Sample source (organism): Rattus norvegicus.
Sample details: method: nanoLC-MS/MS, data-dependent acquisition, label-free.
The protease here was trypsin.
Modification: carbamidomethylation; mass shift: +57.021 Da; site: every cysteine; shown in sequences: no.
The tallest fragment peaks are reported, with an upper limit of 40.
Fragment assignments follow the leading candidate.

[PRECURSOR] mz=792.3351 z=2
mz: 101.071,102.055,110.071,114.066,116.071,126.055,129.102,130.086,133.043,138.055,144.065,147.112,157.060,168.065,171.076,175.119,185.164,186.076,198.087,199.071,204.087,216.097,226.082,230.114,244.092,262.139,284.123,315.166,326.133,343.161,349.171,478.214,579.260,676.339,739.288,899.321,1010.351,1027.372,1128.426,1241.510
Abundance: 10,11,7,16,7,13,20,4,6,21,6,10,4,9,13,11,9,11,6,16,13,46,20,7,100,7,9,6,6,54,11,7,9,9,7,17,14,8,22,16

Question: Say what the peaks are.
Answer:
147.112,y1 +K
262.139,y2 +D
349.171,y3 +S
478.214,y4 +E
579.260,y5 +T
739.288,y6 +C
899.321,y7 +C
1027.372,y8 +Q
1128.426,y9 +T
1241.510,y10 +L
244.092,b2 +NE
343.161,b3 +V
129.102,y1-H2O
130.086,y1-NH3
1010.351,y8-NH3
226.082,b2-H2O
326.133,b3-NH3
216.097,a2
315.166,a3
230.114,internal-TQ
101.071,immonium Q
102.055,immonium E
133.043,immonium C(cam)

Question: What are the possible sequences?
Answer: NEVLTQCCTESDK
Confidence: firm
Close rivals: none close

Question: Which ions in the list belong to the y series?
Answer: y1, y2, y3, y4, y5, y6, y7, y8, y9 and y10.

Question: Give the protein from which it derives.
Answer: Albumin (Alb, P02770), residues 186 to 198.

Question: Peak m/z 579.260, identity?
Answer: For m/z 579.260, the assignment is y5: the last 5 residues (TESDK), charge 1+.